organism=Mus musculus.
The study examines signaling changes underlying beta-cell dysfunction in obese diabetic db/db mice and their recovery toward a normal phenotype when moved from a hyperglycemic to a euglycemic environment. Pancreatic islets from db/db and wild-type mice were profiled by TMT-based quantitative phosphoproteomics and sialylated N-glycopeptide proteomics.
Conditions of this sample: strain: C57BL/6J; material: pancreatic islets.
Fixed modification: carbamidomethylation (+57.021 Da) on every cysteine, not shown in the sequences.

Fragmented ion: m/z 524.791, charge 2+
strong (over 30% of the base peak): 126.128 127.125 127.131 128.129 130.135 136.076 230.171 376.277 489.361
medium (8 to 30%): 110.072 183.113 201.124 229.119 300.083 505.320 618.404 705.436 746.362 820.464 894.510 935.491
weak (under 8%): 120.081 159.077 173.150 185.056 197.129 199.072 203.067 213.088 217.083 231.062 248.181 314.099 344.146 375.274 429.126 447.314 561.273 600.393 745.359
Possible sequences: unassigned